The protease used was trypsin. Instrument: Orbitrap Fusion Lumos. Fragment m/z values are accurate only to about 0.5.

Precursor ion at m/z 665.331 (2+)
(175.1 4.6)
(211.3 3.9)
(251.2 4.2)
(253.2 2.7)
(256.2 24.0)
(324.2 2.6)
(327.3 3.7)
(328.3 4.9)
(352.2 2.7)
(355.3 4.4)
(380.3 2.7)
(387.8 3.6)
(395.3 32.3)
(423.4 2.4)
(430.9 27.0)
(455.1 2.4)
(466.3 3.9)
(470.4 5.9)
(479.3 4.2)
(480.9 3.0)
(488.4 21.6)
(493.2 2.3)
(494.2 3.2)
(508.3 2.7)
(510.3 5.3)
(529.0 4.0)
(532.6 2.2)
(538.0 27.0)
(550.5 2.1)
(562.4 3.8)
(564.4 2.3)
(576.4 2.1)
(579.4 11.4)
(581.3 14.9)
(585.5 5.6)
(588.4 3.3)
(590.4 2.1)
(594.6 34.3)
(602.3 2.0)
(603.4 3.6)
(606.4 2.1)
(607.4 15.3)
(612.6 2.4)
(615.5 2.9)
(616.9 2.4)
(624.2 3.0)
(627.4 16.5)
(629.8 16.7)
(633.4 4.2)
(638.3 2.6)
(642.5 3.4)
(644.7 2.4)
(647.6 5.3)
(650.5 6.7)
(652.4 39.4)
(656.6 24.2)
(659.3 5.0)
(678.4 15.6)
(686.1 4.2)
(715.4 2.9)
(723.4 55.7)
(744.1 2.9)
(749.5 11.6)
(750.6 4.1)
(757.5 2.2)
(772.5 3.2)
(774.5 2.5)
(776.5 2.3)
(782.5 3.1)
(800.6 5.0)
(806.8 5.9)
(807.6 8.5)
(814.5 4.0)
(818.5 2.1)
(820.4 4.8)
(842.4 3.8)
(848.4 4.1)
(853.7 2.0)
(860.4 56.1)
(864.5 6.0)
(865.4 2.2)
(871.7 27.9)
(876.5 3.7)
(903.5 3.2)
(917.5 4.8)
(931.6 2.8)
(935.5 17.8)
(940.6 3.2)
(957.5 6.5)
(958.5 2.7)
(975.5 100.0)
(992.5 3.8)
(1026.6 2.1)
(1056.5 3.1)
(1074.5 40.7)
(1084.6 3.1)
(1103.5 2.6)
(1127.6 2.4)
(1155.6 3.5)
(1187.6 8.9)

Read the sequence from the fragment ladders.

For precursor m/z 665.331 and charge 2+: neutral mass 1328.647 Da.

Start at 19.018 (water plus a proton) and follow the y series from the C-terminus:
y1 175.1: +156.1 = R
y3 395.3: +220.2 = a mass that would fit G + Y
y4 510.3: +115.0 = D
y5 581.3: +71.0 = A
y6 652.4: +71.1 = A
y7 723.4: +71.0 = A
y8 860.4: +137.0 = H
y9 975.5: +115.1 = D
y10 1074.5: +99.0 = V
y11 1187.6: +113.1 = L/I
MH+ exceeds the last y ion by 142.1, corresponding to a gap consistent with A + A

b series from the N-terminal end, starting value H+ (1.007):
b 256.2: +255.2 = a mass that would fit R + V
b 355.3: +99.1 = V
b 470.4: +115.1 = D
b 607.4: +137.0 = H
b 678.4: +71.0 = A
b 749.5: +71.1 = A
b 820.4: +70.9 = A
b 935.5: +115.1 = D
b 992.5: +57.0 = G
b 1155.6: +163.1 = Y
From the last b ion up to MH+ less water: 156.0 = R

So far the sequence reads {142.1}LVDHAAADGYR, with masses in place of the unread parts. Any L could be I.

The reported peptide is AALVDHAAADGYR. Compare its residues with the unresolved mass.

- AA: calculated 142.074, observed 142.1
Calculated mass 1328.647 Da; observed 1328.647 Da.

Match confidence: very high
Peak assignments:
y1: 175.1
y3: 395.3
y4: 510.3
y5: 581.3
y6: 652.4
y7: 723.4
y8: 860.4
y8^2: 430.9
y9: 975.5
y9^2: 488.4
y10: 1074.5
y10^2: 538.0
y11: 1187.6
y11^2: 594.6
y12^2: 629.8
b3: 256.2
b4: 355.3
b5: 470.4
b6: 607.4
b7: 678.4
b8: 749.5
b9: 820.4
b10: 935.5
b11: 992.5
b12: 1155.6
y4-NH3: 493.2
y8-H2O: 842.4
y9-H2O: 957.5
y10-H2O: 1056.5
b10-H2O: 917.5
a4: 327.3
a6: 579.4
a7: 650.5
a12: 1127.6
parent-H2O^2: 656.6
b8 iso1: 750.6